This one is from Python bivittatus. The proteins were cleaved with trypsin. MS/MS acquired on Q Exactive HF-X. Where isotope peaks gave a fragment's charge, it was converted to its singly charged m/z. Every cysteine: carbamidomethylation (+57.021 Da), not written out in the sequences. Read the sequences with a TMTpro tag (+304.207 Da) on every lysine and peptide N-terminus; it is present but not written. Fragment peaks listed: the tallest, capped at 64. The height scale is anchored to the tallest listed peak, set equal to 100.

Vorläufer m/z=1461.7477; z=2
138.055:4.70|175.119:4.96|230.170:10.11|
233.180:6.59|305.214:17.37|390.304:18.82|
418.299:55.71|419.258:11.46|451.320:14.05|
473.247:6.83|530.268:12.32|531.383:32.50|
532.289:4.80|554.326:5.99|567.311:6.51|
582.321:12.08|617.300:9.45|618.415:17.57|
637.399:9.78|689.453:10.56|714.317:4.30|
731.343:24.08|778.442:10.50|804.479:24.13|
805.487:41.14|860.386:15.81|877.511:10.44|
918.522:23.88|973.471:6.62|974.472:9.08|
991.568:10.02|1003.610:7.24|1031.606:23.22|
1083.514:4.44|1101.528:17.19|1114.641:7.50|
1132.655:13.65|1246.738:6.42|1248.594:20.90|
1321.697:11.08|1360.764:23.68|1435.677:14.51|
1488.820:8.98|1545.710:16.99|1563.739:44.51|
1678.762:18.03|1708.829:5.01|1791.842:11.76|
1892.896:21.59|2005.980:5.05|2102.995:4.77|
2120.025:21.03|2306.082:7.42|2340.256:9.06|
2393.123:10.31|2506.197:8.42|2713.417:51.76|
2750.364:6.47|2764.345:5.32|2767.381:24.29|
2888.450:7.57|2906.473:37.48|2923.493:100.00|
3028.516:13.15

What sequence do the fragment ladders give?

Precursor: m/z 1461.7477; charge: 2+; neutral mass: 2921.481 Da.

y series read C-terminus first; origin at water plus a proton (19.018):
y1 175.119: +156.101 = R
y ion 473.247: +298.128 = a gap of unknown composition
y ion 530.268: +57.021 = G
y ion 617.300: +87.032 = S
y ion 731.343: +114.043 = N
y ion 860.386: +129.043 = E
y ion 973.471: +113.085 = L/I
y ion 1101.528: +128.057 = Q
y ion 1248.594: +147.066 = F
Remaining mass between the last y ion and MH+: 1673.89 = a gap of unknown composition

From a start of one proton (1.007), the b ions read from the N-terminal end:
b1 418.299: +417.292 = L/I with the terminal +304.21
b2 531.383: +113.084 = L/I
b3 618.415: +87.032 = S
b4 689.453: +71.038 = A
b5 804.479: +115.026 = D
b6 918.522: +114.043 = N
b7 1031.606: +113.084 = L/I
b8 1132.655: +101.049 = T
b10 1360.764: +228.109 = perhaps D + L/I, or E + V, or M + P (order unknown)
b11 1488.820: +128.056 = Q

From b 1488.820, y 1248.594 and the neutral mass: 186.08 = W

Result: LLSADNLT<gap 228.109>QWFQLENSG<gap 298.128>R, incomplete where a mass is shown. Leu and Ile weigh the same, so both are written L.

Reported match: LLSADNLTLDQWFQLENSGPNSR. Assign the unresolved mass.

Gap 228.109 -> LD (228.111)
Gap 298.128 -> PNS (298.128)
Whole peptide: calculated 2921.484 Da, measured 2921.481.

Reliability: confident
What each peak is:
b1	418.299
b2	531.383
b5	804.479
y7	731.343
b6	918.522
b10	1360.764
b7	1031.606
y11	1248.594
a1	390.304
b3	618.415
whole tag	305.214
y10	1101.528
y13-17	1545.710
y8	860.386
b8	1132.655
y5	530.268
b4	689.453
y6	617.300
b11	1488.820
b8-18	1114.641
a7	1003.610
y4	473.247
y9	973.471
y1	175.119
y10-18	1083.514
y7-17	714.317